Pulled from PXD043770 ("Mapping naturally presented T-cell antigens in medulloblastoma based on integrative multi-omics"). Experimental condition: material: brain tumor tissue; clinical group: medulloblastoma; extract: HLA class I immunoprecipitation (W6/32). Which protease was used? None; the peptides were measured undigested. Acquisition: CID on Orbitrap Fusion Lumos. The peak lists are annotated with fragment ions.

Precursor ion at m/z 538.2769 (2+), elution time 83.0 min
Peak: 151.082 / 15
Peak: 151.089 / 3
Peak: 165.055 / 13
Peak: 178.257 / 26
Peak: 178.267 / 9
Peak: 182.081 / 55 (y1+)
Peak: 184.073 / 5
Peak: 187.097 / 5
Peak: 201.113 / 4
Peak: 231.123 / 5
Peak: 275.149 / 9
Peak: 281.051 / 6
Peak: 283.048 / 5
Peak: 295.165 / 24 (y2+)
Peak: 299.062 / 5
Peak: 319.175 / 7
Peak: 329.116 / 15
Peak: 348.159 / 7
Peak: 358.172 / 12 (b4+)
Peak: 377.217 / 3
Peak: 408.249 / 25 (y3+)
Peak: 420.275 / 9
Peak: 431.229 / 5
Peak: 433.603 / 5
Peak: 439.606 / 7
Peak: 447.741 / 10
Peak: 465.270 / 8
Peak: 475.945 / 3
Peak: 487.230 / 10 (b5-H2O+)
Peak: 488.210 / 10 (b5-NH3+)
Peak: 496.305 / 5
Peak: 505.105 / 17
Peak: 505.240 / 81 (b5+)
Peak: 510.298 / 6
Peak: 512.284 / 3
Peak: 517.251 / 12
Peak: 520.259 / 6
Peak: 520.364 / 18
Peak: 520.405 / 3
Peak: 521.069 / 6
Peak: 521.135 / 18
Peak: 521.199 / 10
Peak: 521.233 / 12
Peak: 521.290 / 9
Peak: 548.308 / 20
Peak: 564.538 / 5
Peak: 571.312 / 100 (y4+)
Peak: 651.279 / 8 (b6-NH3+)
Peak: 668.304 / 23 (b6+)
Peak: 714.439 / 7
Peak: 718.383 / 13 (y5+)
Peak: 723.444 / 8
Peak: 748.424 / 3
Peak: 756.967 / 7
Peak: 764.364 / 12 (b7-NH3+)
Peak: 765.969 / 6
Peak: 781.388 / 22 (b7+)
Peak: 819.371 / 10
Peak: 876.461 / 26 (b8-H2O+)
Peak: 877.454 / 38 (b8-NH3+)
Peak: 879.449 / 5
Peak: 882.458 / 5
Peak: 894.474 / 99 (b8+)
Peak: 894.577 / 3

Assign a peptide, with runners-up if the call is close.
SVGNFYLLY (confident)

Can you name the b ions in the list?
b4, b5, b6, b7 and b8.

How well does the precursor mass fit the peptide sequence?
Calculated m/z: 538.2766; error: +0.6 ppm.